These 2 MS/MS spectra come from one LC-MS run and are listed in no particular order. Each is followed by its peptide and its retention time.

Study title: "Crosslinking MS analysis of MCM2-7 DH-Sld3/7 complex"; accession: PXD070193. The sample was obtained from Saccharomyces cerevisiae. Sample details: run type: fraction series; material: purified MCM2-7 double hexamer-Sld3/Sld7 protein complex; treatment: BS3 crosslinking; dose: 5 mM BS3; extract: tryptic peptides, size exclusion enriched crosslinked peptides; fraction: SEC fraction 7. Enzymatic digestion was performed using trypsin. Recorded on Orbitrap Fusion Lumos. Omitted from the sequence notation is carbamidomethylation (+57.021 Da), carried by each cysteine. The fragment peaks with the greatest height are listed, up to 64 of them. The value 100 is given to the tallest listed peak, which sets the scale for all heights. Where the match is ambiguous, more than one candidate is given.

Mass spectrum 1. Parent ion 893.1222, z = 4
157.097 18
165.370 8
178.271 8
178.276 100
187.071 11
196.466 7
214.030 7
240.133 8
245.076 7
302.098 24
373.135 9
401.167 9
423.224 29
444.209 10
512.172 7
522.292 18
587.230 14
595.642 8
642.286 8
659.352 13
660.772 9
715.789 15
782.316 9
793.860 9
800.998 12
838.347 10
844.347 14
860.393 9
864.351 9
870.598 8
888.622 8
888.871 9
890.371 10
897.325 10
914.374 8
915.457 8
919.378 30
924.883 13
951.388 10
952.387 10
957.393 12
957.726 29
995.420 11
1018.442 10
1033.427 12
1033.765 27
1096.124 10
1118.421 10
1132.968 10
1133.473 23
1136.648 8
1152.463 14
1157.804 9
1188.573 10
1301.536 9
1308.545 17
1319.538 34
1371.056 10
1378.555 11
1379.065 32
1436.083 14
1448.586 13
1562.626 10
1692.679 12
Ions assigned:
* 423.224 = y3 +FEK
* 522.292 = y4 +V
* 659.352 = y5 +H
* 1018.442 = y8 +DED
* 1133.473 = y9 +D
* 1319.538 = y11 +GE
* 1448.586 = y12 +E
* 1562.626 = y13 +N
* 800.998 = y22^3
* 1378.555 = y25^2 +PEE
* 919.378 = y25^3
* 957.393 = y26^3 +N
* 1033.427 = y28^3 +DI
* 157.097 = b2 +VG
* 401.167 = b4 +ED
* 587.230 = b6 +AD
* 890.371 = b18^2
* 1301.536 = y11-H2O
* 715.789 = y12-H2O^2
* 951.388 = y17-NH3^2
* 1152.463 = b11-NH3
* 995.420 = b20-H2O^2
* 888.622 = p-H2O^4
* 888.871 = p-NH3^4
* 302.098 = internal GED
* 373.135 = internal ENE
* 957.726 = y26^3 iso1
* 1033.765 = y28^3 iso1
* 1379.065 = y25^2 iso1
Candidate peptides:
1) VGEDADINPEEHSNSGAGVENEGEDDEDHVFEK (0.99)
Recorded at 26.8 min

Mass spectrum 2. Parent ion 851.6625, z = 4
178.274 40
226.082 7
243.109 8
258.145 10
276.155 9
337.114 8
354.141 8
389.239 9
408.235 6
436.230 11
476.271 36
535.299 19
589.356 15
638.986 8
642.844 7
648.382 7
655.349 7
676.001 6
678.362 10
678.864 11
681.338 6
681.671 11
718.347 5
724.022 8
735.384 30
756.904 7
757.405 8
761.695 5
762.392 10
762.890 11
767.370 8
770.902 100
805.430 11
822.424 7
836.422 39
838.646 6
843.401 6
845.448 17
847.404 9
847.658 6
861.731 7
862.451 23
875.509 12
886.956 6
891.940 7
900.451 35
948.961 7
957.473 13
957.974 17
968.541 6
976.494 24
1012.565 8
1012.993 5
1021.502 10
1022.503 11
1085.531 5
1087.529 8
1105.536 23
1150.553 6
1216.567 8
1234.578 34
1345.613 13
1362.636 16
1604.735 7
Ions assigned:
* 276.155 = y2 +EK
* 389.239 = y3 +I
* 476.271 = y4 +S
* 589.356 = y5 +I
* 805.430 = y7 +SE
* 862.451 = y8 +G
* 976.494 = y9 +N
* 1105.536 = y10 +E
* 1234.578 = y11 +E
* 1362.636 = y12 +Q
* 1604.735 = y14 +NQ
* 436.230 = b4
* 535.299 = b5 +V
* 648.382 = b6 +I
* 875.509 = b8 +NI
* 1012.565 = b9 +H
* 642.844 = b12^2 +TGN
* 678.362 = b13^2 +A
* 735.384 = b14^2 +N
* 770.902 = b15^2 +A
* 836.422 = b16^2 +M
* 900.451 = b17^2 +Q
* 957.473 = b18^2 +N
* 1021.502 = b19^2 +Q
* 681.338 = b19^3
* 1085.531 = b20^2 +Q
* 724.022 = b20^3
* 258.145 = y2-H2O
* 1087.529 = y10-H2O
* 1216.567 = y11-H2O
* 1345.613 = y12-NH3
* 762.392 = b15-NH3^2
* 891.940 = b17-NH3^2
* 948.961 = b18-NH3^2
* 1012.993 = b19-NH3^2
* 408.235 = a4
* 847.404 = p-NH3^4
* 243.109 = internal QN
* 678.864 = b13^2 iso1
* 681.671 = b19^3 iso1
* 762.890 = b15-NH3^2 iso1
* 847.658 = p-NH3^4 iso1
* 957.974 = b18^2 iso1
Candidate peptides:
1) IANHVINIHTGNANAMQNQQEENGSEISIEK (0.99)
Recorded at 24.2 min